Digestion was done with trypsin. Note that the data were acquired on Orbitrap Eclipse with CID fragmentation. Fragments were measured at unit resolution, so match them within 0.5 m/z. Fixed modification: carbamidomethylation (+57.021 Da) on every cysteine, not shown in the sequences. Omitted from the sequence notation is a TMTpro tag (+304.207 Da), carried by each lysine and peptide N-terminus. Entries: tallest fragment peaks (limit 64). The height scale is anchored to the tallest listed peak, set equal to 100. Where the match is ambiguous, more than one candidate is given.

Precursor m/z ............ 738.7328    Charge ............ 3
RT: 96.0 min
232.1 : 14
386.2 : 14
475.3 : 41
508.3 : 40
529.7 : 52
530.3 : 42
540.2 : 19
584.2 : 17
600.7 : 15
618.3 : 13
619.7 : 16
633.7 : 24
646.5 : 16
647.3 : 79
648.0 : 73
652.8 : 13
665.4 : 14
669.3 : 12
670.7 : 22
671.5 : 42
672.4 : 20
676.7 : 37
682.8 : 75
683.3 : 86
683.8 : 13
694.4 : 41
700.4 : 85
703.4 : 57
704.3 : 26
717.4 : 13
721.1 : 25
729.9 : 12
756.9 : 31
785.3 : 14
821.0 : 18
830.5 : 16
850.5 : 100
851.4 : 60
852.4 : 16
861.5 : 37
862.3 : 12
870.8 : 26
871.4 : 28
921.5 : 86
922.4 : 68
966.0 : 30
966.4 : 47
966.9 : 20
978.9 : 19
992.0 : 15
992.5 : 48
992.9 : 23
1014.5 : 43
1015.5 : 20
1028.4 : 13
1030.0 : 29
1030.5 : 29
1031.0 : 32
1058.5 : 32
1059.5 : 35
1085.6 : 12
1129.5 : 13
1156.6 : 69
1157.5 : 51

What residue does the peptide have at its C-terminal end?
Arginine (R)

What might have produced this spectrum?
1. GIPVVEDAAHAFGATLEGR (99%)

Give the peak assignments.
232.1 y2, 475.3 b2, 529.7 y10^2, 600.7 y12^2, 647.3 b10^2, 671.5 b4, 672.4 b4 M+1, 683.3 b11^2, 703.4 y7, 704.3 y7 M+1, 785.3 b13^2, 850.5 y8, 851.4 y8 M+1, 870.8 b15^2 or y17^2, 921.5 y9, 992.5 b17^2, 1014.5 b7, 1015.5 b7 M+1, 1058.5 y10, 1085.6 b8, 1129.5 y11, 1156.6 b9, 1157.5 b9 M+1